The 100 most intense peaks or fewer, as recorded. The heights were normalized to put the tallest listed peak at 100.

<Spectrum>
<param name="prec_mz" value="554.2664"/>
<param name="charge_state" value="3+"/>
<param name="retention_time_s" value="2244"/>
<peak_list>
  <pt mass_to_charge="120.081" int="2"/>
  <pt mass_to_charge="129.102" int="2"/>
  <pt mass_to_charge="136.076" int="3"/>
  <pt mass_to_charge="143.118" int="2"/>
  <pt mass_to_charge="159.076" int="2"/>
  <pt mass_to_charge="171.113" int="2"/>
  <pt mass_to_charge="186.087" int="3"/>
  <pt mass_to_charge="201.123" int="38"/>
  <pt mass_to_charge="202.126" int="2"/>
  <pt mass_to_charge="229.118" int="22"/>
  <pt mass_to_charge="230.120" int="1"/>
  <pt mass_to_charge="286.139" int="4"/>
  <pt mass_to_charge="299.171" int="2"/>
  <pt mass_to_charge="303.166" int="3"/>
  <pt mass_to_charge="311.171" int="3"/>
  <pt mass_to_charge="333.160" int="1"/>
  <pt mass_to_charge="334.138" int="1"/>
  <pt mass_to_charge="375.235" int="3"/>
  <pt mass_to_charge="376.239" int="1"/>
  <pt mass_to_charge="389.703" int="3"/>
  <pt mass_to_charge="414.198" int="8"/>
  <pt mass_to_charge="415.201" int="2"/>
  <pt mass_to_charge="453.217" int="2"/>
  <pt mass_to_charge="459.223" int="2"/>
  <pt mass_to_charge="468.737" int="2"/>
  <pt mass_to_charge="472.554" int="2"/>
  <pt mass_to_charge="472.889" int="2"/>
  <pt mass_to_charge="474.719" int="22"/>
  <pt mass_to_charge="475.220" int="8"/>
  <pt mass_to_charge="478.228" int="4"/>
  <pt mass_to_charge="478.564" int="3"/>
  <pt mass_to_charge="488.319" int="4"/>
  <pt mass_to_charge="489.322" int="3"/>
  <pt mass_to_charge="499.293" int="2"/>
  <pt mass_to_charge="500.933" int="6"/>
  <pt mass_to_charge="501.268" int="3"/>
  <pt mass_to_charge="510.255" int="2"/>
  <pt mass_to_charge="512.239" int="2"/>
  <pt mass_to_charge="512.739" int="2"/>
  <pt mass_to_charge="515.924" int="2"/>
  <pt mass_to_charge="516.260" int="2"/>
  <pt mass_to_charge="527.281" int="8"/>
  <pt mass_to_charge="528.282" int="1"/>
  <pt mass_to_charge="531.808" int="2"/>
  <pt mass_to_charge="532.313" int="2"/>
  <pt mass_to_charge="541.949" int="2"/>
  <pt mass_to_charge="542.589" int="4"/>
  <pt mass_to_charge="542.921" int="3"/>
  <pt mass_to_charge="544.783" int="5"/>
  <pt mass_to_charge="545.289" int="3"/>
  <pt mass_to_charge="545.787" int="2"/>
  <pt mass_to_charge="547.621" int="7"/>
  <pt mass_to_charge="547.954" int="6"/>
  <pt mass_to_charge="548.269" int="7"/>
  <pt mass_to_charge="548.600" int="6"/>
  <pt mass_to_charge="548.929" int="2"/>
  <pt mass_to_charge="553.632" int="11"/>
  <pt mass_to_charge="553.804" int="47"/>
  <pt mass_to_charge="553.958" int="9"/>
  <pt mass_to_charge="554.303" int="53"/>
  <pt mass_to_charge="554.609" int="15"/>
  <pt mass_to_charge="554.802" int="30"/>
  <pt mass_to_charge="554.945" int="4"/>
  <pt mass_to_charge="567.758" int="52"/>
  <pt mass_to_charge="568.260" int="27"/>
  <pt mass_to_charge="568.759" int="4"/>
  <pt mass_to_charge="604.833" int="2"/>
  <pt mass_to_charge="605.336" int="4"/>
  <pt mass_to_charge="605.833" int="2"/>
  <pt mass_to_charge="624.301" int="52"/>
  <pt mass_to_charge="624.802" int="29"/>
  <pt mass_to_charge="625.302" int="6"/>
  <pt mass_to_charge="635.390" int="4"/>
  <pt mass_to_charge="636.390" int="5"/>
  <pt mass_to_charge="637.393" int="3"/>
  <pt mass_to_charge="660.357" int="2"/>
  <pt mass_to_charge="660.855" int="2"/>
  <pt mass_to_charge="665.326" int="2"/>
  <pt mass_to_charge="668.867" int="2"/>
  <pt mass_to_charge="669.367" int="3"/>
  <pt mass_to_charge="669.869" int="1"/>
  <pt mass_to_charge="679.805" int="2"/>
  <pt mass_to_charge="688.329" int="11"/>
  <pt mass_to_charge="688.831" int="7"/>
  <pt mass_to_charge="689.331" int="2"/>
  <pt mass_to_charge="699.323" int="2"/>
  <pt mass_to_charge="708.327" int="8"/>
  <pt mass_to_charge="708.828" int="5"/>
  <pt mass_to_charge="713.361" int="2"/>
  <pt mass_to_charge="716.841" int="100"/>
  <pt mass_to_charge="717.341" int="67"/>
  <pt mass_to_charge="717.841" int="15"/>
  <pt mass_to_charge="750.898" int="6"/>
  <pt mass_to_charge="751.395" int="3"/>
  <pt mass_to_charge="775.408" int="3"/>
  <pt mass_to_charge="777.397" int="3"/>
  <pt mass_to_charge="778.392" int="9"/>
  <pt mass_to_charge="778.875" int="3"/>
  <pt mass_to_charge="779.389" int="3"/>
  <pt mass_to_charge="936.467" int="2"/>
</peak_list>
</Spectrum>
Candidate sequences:
1. DLGQLWPADSSC(+57.02)RR (confidence 90%)
Formula: C69H109N23O23S; Error: -0.8 ppm; Backbone bonds with an ion: 7 of 13; Measured neutral mass: 1659.777 Da
Fragment annotation: 333.160: y_5^2, 474.719: y_8^2, 567.758: y_9^2, 624.301: y_10^2, 688.329: y_11^2, 459.223: y_11^3, 716.841: y_12^2, 478.228: y_12^3, 515.924: y_13^3, 229.118: b_2, 286.139: b_3, 414.198: b_4, 527.281: b_5, 713.361: b_6, 708.327: y_12-17^2, 510.255: b_5-17, 201.123: a_2, 143.118: internal-LG-28, 171.113: internal-LG, 186.087: internal-GQ, 299.171: internal-LGQ, 202.126: a_2+i, 230.120: b_2+i, 415.201: b_4+i, 475.220: y_8^2+i, 478.564: y_12^3+i, 516.260: y_13^3+i, 528.282: b_5+i, 568.260: y_9^2+i, 568.759: y_9^2+2i, 624.802: y_10^2+i, 625.302: y_10^2+2i, 688.831: y_11^2+i, 689.331: y_11^2+2i, 708.828: y_12-17^2+i, 717.341: y_12^2+i, 717.841: y_12^2+2i

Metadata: Recorded for this sample: run type: standard. Fragmentation was carried out by HCD. Sample: chemically synthesised peptides.